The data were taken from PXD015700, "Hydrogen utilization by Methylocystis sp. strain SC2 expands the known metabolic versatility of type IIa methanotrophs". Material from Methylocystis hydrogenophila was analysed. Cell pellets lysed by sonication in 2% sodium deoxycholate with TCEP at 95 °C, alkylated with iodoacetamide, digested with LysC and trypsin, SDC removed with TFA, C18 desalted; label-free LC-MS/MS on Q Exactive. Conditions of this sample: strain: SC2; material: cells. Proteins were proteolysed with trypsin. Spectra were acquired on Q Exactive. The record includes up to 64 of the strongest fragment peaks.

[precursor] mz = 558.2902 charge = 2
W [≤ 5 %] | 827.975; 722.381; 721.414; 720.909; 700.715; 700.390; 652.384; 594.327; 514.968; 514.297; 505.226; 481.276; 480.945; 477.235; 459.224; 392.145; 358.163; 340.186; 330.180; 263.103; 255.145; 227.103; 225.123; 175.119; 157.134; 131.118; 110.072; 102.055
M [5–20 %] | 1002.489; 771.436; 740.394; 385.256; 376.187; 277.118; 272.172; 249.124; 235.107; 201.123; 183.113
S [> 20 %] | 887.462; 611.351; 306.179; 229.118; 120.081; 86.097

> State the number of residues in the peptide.
9 residues long.

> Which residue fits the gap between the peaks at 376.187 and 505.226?
Between the peaks lies a gap of 129.039, matching glutamate (E), for which the residue mass is 129.043.

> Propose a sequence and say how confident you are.
1) LDFEPELPR	high

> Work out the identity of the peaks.
y1 (175.119) | y2 (272.172) | y3 (385.256) | y4 (514.297) | y5 (611.351) | y5(2+) (306.179) | y6 (740.394) | y7 (887.462) | y8 (1002.489) | b2 (229.118) | b3 (376.187) | b4 (505.226) | y2-NH3 (255.145) | y5-NH3 (594.327) | y6-H2O (722.381) | a2 (201.123) | a4 (477.235) | EP internal (227.103) | DF-CO internal (235.107) | FE-CO internal (249.124) | DF internal (263.103) | FE internal (277.118) | PEL internal (340.186) | DFE internal (392.145) | immonium L/I (86.097) | immonium E (102.055) | immonium F (120.081)

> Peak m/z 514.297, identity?
Ion y4 is the peak at m/z 514.297: the last 4 residues (ELPR), charge 1+.

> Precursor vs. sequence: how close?
The mass error is 0.0 ppm, as the calculated m/z is 558.2902.

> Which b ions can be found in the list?
b2, b3 and b4.

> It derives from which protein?
ETC complex I subunit (EHO51_07040, A0A3G8M3J5, Methylocystis rosea), residues 24 to 32.